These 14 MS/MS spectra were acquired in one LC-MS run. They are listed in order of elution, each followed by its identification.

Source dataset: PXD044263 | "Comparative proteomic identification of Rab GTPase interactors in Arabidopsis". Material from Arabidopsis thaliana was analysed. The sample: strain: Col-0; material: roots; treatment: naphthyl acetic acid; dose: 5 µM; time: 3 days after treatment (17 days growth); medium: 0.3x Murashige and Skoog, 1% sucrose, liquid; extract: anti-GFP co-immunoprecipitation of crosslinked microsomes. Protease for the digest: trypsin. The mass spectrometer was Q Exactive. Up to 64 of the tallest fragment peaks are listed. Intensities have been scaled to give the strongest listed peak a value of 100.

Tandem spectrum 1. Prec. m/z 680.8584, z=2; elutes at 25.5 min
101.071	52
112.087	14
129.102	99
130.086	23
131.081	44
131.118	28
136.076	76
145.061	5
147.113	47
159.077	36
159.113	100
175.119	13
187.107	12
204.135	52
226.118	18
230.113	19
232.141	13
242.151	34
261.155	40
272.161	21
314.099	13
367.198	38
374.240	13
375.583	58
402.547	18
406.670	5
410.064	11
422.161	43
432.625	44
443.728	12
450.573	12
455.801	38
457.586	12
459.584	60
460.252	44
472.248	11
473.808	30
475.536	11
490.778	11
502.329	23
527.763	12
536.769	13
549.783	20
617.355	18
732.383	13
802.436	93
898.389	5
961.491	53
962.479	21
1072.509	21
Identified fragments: imm(Q) at 101.071; y1-H2O at 129.102; y1-NH3 at 130.086; a2 at 131.081; y1 at 147.113; b2 at 159.077; y2 at 261.155; b3 at 272.161; y3 at 374.240; y8-H2O 2+ at 472.248; y4 at 502.329; y9-NH3 2+ at 536.769; y5 at 617.355; y6 at 732.383; y8 at 961.491; y9-NH3 at 1072.509
Best hit: SAIQTQDDKLNK (prob. 99%)
Monoisotopic mass: 1359.6994 Da; Intensity explained: 35%; Bonds covered: 9 of 11; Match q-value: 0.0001; Observed mass: 1359.702 Da; Order not fixed by the main ion series: S1-A2, T5-Q6

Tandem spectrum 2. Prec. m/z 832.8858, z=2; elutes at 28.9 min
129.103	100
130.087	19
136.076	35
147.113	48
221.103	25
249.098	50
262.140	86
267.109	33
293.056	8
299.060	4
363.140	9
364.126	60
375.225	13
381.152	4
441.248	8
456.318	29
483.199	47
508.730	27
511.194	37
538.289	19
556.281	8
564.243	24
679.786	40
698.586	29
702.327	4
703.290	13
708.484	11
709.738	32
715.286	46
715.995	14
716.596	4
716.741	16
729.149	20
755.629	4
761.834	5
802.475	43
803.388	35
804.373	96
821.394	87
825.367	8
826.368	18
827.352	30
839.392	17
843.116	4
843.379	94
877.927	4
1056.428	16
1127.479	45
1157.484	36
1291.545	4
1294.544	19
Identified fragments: y1-H2O at 129.103; y1-NH3 at 130.087; imm(Y) at 136.076; y1 at 147.113; y2 at 262.140; y3 at 375.225; y4 at 538.289; b9 2+ at 564.243; b11 2+ at 702.327; y11-H2O 2+ at 703.290; y6 at 826.368; b7 at 839.392; y8 at 1056.428; b9 at 1127.479; y9 at 1157.484; y10 at 1294.544
Best hit: KIEHTDDC[Carbamidomethyl]QYLDK (prob. 99%)
Monoisotopic mass: 1663.7512 Da; Intensity explained: 34%; Bonds covered: 8 of 12; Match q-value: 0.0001; Protein match: Protein NRT1/ PTR FAMILY 8.3 (NPF8.3, P46032); Observed mass: 1663.757 Da; Order not fixed by the main ion series: K1-E3, C8-Q9

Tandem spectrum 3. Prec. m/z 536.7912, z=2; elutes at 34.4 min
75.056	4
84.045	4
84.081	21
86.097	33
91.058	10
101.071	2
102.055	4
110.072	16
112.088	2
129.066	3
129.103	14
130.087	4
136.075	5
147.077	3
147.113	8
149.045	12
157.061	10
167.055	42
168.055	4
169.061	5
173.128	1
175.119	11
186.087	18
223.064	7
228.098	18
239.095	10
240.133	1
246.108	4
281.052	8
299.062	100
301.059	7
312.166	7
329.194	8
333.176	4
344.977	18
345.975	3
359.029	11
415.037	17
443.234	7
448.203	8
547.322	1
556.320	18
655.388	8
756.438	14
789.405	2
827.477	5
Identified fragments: imm(L/I) at 86.097; imm(R-NH3) at 112.088; a2 at 147.077; b2-H2O at 157.061; y1 at 175.119; b3-H2O at 228.098; b3 at 246.108; y3-NH3 at 312.166; y3 at 329.194; y4 at 443.234; y5 at 556.320; y6 at 655.388; y7 at 756.438; y8 at 827.477
Best hit: SSAATVLNPGR (prob. 99%)
Monoisotopic mass: 1071.5673 Da; Intensity explained: 28%; Bonds covered: 7 of 10; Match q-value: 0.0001; Observed mass: 1071.568 Da; Order not fixed by the main ion series: S1-A3, P9-G10

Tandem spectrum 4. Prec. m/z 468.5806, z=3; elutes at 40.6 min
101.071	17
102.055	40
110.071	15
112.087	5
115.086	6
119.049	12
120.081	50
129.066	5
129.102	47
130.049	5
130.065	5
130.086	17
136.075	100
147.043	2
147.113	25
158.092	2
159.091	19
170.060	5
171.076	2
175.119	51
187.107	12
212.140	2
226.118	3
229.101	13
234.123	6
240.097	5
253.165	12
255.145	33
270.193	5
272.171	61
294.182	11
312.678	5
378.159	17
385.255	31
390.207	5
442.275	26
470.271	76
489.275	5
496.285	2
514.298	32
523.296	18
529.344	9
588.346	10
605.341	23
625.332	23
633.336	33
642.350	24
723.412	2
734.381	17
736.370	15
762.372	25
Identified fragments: imm(Q) at 101.071; imm(E) at 102.055; imm(R-NH3) at 112.087; imm(Y) at 136.075; y1-NH3 at 158.092; y1 at 175.119; b2-NH3 at 253.165; y2-NH3 at 255.145; b2 at 270.193; y2 at 272.171; y5-H2O 2+ at 312.678; y3 at 385.255; a4 at 442.275; b4 at 470.271; y4-H2O at 496.285; y4 at 514.298; a5 at 605.341; y5-NH3 at 625.332; b5 at 633.336; y5 at 642.350; a6 at 734.381; b6 at 762.372
Best hit: LRAEYEQELPR (prob. 99%)
Monoisotopic mass: 1402.7205 Da; Intensity explained: 65%; Bonds covered: 8 of 10; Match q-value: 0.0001; Observed mass: 1402.720 Da; Order not fixed by the main ion series: L1-R2, A3-E4

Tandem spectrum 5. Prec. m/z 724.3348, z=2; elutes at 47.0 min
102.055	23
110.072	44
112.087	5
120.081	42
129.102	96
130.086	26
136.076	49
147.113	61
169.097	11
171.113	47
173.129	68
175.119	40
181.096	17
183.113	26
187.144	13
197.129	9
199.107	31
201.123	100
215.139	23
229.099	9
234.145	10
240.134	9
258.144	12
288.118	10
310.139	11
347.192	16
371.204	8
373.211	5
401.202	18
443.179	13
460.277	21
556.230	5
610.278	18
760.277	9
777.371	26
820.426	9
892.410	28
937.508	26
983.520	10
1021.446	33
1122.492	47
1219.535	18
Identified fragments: a1 at 102.055; y1-H2O at 129.102; y1-NH3 at 130.086; y1 at 147.113; a2 at 201.123; y2-H2O at 258.144; y3 at 347.192; int. PTED at 443.179; y4 at 460.277; y11 2+ at 610.278; y7 at 777.371; y8 at 892.410; y9 at 1021.446; y10 at 1122.492; y11 at 1219.535
Best hit: EVPTEDGMELAEK (prob. 99%)
Monoisotopic mass: 1446.6548 Da; Intensity explained: 49%; Bonds covered: 8 of 12; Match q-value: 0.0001; Observed mass: 1446.655 Da; Order not fixed by the main ion series: E1-V2, G7-E9, A11-E12

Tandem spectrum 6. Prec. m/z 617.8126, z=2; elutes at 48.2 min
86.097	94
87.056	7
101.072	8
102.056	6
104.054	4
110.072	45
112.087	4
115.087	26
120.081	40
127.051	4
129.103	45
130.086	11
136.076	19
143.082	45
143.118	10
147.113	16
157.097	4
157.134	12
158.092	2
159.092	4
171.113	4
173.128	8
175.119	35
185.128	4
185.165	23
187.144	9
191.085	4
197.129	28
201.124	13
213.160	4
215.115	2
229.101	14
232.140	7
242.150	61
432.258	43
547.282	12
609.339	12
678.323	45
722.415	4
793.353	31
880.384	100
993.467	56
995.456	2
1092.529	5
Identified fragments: imm(L/I) at 86.097; imm(M) at 104.054; imm(R-NH3) at 112.087; a2 at 115.087; int. VG-CO at 129.103; b2 at 143.082; int. AV-CO at 143.118; int. VG at 157.097; y1-NH3 at 158.092; int. AV at 171.113; int. LS-CO at 173.128; y1 at 175.119; int. VL-CO at 185.165; int. LS at 201.124; int. VL at 213.160; y2-NH3 at 215.115; y2 at 232.140; b3 at 242.150; y4 at 432.258; y5 at 547.282; y6 at 678.323; y7 at 793.353; y8 at 880.384; y9 at 993.467; y10 at 1092.529
Best hit: AAVLSDMDTVGR (prob. 90%)
Monoisotopic mass: 1233.6023 Da; Intensity explained: 73%; Bonds covered: 9 of 11; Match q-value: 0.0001; Observed mass: 1233.611 Da; Order not fixed by the main ion series: T9-V10

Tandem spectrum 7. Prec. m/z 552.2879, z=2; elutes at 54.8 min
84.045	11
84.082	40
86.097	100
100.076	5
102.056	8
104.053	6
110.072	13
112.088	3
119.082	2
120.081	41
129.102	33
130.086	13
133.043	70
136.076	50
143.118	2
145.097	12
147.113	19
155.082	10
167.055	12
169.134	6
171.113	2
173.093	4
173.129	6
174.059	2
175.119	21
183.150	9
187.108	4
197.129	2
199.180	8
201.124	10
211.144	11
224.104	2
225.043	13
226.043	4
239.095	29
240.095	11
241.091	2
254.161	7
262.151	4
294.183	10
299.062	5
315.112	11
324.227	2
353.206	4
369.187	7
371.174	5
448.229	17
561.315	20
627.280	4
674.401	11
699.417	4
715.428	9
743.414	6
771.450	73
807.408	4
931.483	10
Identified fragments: imm(L/I) at 86.097; imm(R-NH3) at 112.088; imm(C(cam)) at 133.043; a2 at 145.097; b2-H2O at 155.082; b2 at 173.093; y1 at 175.119; y2 at 262.151; b3-H2O at 315.112; int. PLL at 324.227; int. C[Carbamidomethyl]PL at 371.174; y3 at 448.229; y4 at 561.315; y5 at 674.401; y6 at 771.450; y7 at 931.483
Best hit: ATC[Carbamidomethyl]PLLWSR (prob. 99%)
Monoisotopic mass: 1102.5593 Da; Intensity explained: 46%; Bonds covered: 7 of 8; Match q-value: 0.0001; Observed mass: 1102.561 Da; Order not fixed by the main ion series: A1-T2

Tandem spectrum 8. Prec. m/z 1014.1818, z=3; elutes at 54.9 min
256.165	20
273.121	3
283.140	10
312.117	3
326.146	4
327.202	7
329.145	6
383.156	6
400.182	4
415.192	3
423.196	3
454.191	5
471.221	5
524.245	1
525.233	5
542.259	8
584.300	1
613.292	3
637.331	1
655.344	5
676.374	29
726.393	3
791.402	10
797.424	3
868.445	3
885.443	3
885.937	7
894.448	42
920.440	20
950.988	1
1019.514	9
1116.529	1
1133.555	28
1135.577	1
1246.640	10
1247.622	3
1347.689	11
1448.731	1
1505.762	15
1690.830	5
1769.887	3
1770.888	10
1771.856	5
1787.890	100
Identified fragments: b3 at 256.165; int. ANS at 273.121; int. PGQ at 283.140; b4 at 327.202; int. AQE at 329.145; int. AAQE at 400.182; int. PGQGTT at 542.259; b6 at 584.300; b7-H2O at 637.331; b7 at 655.344; y7 at 676.374; y8 at 791.402; b9 at 797.424; b10 at 868.445; y18-H2O 2+ at 885.443; y18-NH3 2+ at 885.937; y18 2+ at 894.448; y9 at 920.440; y19 2+ at 950.988; y10 at 1019.514; y11-NH3 at 1116.529; y11 at 1133.555; y12 at 1246.640; y13 at 1347.689; y14 at 1448.731; y15 at 1505.762; y17 at 1690.830; y18-H2O at 1769.887; y18 at 1787.890
Best hit: ALAAQEAAAANSAIPGQGTTINVEDTSGAGKR (prob. 99%)
Monoisotopic mass: 3039.5221 Da; Intensity explained: 86%; Bonds covered: 18 of 31; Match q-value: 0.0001; Protein match: Ras-related protein RABA2d (RABA2D, Q9FIF9); Observed mass: 3039.524 Da; Order not fixed by the main ion series: A1-A3, Q5-E6, N11-A13, G16-Q17, T26-R32

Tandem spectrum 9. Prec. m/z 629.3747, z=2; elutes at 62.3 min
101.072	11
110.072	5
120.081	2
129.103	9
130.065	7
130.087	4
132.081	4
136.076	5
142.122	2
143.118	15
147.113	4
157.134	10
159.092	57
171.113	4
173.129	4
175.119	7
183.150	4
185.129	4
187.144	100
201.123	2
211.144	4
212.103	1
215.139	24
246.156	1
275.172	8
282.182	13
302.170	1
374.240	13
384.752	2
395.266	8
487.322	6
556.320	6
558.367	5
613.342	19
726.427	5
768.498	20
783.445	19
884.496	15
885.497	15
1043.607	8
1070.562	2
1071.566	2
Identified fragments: y1-H2O at 129.103; y1-NH3 at 130.087; y1 at 147.113; int. LA-CO at 157.134; int. PL-CO at 183.150; int. LA at 185.129; a2 at 187.144; y2-NH3 at 201.123; int. PL at 211.144; b2 at 215.139; y3 at 275.172; int. PLA at 282.182; b3 at 302.170; y4 at 374.240; y8 2+ at 384.752; int. PLAL at 395.266; y5 at 487.322; y6 at 558.367; y8 at 768.498; y11 at 1043.607
Best hit: TLSSTPLALVGAK (prob. 99%)
Monoisotopic mass: 1256.7340 Da; Intensity explained: 54%; Bonds covered: 8 of 12; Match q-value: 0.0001; Observed mass: 1256.735 Da; Order not fixed by the main ion series: T1-L2, S4-T5, P6-L7, G11-A12

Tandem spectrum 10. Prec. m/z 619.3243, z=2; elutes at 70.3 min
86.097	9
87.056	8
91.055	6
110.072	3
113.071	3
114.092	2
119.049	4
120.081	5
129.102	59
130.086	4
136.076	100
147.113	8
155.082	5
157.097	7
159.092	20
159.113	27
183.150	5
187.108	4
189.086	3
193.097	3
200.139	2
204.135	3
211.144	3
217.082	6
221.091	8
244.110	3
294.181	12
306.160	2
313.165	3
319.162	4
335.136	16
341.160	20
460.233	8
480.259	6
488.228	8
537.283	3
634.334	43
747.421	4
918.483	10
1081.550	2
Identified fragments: imm(L/I) at 86.097; imm(N) at 87.056; imm(F) at 120.081; a2 at 129.102; y1-NH3 at 130.086; imm(Y) at 136.076; y1 at 147.113; int. PG at 155.082; b2 at 157.097; imm(W) at 159.092; int. LP-CO at 183.150; int. YG-CO at 193.097; int. LP at 211.144; int. YG at 221.091; int. GW at 244.110; y2 at 294.181; int. YGN at 335.136; int. PGW at 341.160; y3 at 480.259; int. PGWF at 488.228; y4 at 537.283; y5 at 634.334; y6 at 747.421; y8 at 918.483; y9 at 1081.550
Best hit: GVYGNLPGWFK (prob. 99%)
Monoisotopic mass: 1236.6291 Da; Intensity explained: 82%; Bonds covered: 8 of 10; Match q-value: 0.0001; Observed mass: 1236.634 Da; Order not fixed by the main ion series: G1-V2, G4-N5

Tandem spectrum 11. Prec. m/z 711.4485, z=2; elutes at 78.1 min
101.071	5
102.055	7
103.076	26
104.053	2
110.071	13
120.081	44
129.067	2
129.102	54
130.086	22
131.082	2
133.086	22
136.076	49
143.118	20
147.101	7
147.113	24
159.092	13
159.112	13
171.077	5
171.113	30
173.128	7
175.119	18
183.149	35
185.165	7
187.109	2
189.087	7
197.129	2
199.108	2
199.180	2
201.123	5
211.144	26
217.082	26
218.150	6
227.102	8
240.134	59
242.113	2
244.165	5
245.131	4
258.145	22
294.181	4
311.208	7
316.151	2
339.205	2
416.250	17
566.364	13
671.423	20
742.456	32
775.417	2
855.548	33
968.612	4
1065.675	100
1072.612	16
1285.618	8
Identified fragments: imm(Q) at 101.071; a2 at 143.118; b2 at 171.113; y1 at 175.119; b3-H2O at 240.134; b3 at 258.145; b4-H2O at 339.205; y6 at 671.423; y7 at 742.456; y8 at 855.548; y10 at 1065.675
Best hit: GLSVPIIAGQVVLR (prob. 99%)
Monoisotopic mass: 1420.8766 Da; Intensity explained: 39%; Bonds covered: 7 of 13; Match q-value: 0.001; Protein match: Protein TRIGALACTOSYLDIACYLGLYCEROL 1, chloroplastic (TGD1, Q8L4R0); Observed mass: 1420.882 Da; Order not fixed by the main ion series: G1-L2, P5-I6, G9-L13

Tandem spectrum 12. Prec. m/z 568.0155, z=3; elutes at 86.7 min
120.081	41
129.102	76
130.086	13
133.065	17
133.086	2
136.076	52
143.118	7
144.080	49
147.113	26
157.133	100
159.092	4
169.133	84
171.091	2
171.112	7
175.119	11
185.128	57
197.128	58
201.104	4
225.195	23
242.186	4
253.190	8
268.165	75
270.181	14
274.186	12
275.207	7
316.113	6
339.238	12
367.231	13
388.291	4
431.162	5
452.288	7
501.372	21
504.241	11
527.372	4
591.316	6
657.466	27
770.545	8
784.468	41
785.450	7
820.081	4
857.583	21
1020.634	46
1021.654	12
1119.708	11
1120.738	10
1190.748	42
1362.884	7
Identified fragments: y1-H2O at 129.102; y1-NH3 at 130.086; imm(Y) at 136.076; int. VA-CO at 143.118; y1 at 147.113; a2 at 157.133; int. PV-CO at 169.133; int. VA at 171.112; b2 at 185.128; int. PV at 197.128; int. LK at 242.186; int. PVA at 268.165; int. VAV at 270.181; y2 at 275.207; int. PVAV at 367.231; y3 at 388.291; y4 at 501.372; y6 at 657.466; y7 at 770.545; y8 at 857.583; y9 at 1020.634; y10 at 1119.708; y11 at 1190.748
Best hit: ALMPVAVYSIGVLLKK (prob. 99%)
Monoisotopic mass: 1701.0263 Da; Intensity explained: 72%; Bonds covered: 11 of 15; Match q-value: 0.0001; Observed mass: 1701.025 Da; Order not fixed by the main ion series: A1-L2, M3-V5, G11-V12

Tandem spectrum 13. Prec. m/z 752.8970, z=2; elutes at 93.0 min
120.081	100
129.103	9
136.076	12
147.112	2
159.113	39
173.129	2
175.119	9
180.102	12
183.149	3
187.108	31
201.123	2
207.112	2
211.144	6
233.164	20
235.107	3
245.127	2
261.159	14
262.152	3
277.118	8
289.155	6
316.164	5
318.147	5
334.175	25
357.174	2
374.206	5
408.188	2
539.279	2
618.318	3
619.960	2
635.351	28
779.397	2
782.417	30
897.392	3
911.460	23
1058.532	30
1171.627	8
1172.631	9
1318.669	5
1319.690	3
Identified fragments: imm(F) at 120.081; imm(Y) at 136.076; a2 at 159.113; y1 at 175.119; int. PL-CO at 183.149; b2 at 187.108; int. PL at 211.144; int. FL-CO at 233.164; y2-NH3 at 245.127; int. FL at 261.159; y2 at 262.152; int. FE at 277.118; b3-H2O at 316.164; b3 at 334.175; int. PLY at 374.206; y3-NH3 at 408.188; y5-NH3 at 618.318; y5 at 635.351; y6 at 782.417; y7 at 911.460; y8 at 1058.532; y9 at 1171.627; y9 isotope at 1172.631; y10 at 1318.669
Best hit: SVFLFEFPLYSR (prob. 99%)
Monoisotopic mass: 1503.7762 Da; Intensity explained: 88%; Bonds covered: 8 of 11; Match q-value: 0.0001; Observed mass: 1503.779 Da; Order not fixed by the main ion series: S1-V2, P8-Y10

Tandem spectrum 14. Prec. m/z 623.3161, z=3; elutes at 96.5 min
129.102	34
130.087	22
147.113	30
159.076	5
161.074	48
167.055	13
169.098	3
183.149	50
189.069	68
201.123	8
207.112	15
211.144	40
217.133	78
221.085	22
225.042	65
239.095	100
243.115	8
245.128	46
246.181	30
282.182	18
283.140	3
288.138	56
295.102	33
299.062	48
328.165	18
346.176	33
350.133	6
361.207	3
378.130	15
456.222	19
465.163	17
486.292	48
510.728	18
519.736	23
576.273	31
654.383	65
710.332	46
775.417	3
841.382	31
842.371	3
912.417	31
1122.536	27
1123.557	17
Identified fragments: y1-H2O at 129.102; y1-NH3 at 130.087; y1 at 147.113; a2 at 161.074; b2 at 189.069; y2 at 246.181; int. PLA at 282.182; b3 at 288.138; int. PFT-H2O at 328.165; int. PFT at 346.176; int. SFD at 350.133; y3 at 361.207; int. FDD at 378.130; int. SFDD at 465.163; y6 at 710.332; y7 at 841.382; y8 at 912.417; y10 at 1122.536
Best hit: GMVLPFTPLAMSFDDVK (prob. 99%)
Monoisotopic mass: 1866.9260 Da; Intensity explained: 41%; Bonds covered: 9 of 16; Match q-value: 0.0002; Observed mass: 1866.926 Da; Order not fixed by the main ion series: G1-M2, L4-T7, P8-L9, S12-D14